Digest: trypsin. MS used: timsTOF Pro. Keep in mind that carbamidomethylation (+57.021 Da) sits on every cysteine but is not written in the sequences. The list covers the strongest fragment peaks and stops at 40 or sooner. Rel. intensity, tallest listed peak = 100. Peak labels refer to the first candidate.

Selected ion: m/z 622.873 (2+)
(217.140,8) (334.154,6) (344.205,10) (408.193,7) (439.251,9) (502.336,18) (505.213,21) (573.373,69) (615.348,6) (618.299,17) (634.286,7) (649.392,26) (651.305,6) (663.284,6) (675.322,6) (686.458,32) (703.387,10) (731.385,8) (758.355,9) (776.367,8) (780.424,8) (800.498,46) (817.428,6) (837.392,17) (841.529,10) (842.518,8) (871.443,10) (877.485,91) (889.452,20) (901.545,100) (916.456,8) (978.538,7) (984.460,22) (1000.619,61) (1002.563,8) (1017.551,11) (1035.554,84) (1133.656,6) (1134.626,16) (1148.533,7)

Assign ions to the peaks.
344.21: b3, 502.34: y4, 573.37: y5, 686.46: y6, 800.50: y7, 901.55: y8

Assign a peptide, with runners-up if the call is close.
VMLTNLATILR (confidence 99%)

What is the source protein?
N-acetylmuramoyl-L-alanine amidase (EDS130_LOCUS31903, A0A815FER5, Adineta ricciae), residues 60 to 70 (other genes whose proteins hold it: 11).

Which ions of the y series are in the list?
y4, y5, y6, y7 and y8.